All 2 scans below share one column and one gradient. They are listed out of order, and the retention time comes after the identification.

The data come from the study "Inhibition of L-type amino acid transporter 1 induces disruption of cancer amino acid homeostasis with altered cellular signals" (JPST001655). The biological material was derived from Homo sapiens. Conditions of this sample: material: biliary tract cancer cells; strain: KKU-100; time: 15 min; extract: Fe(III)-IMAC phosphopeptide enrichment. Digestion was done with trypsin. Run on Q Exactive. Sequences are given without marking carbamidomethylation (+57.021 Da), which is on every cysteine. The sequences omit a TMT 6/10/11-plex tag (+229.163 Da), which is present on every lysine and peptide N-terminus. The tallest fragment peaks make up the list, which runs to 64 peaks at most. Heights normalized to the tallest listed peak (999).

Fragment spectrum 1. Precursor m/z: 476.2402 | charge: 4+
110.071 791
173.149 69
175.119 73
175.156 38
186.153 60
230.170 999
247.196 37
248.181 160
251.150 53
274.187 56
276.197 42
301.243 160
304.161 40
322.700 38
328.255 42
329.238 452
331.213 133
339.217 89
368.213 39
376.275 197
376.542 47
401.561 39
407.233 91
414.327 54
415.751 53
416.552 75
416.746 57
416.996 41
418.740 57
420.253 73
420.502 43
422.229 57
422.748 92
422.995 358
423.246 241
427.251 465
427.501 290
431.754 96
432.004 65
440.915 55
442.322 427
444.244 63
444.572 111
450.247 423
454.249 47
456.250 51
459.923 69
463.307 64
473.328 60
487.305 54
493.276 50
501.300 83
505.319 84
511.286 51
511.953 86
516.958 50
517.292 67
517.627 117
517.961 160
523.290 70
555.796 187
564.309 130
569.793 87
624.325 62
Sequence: VLHS(ph)GS(ph)RDREK, very high
Peaks accounted for: Imm-H = 110.071 | cleaved tag = 230.170 | a1 = 301.243 | y3-17^2 = 322.700 | b1 = 329.238 | y3^2 = 331.213 | y1 = 376.275 | a2 = 414.327 | b2 = 442.322 | y2-18 = 487.305 | y2 = 505.319
Eluted at 38.5 min

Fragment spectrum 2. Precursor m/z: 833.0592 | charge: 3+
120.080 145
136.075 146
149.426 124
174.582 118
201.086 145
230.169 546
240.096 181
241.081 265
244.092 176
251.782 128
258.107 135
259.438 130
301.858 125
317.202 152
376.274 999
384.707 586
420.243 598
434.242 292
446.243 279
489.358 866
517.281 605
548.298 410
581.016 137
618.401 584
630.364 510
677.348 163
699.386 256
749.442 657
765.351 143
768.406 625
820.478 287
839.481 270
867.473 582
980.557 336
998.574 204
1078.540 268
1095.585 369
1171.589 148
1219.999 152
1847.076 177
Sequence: SEALS(ph)S(ph)VLDQEEAMEIK, very high
Peaks accounted for: EA internal = 201.086 | cleaved tag = 230.169 | QE-18 internal = 240.096 | DQ internal = 244.092 | QE internal = 258.107 | b1 = 317.202 | y1 = 376.274 | b2 = 446.243 | y2 = 489.358 | b3 = 517.281 | y3 = 618.401 | b4 = 630.364 | b5-98 = 699.386 | y4 = 749.442 | y5 = 820.478 | b8-98 = 1078.540
Eluted at 96.9 min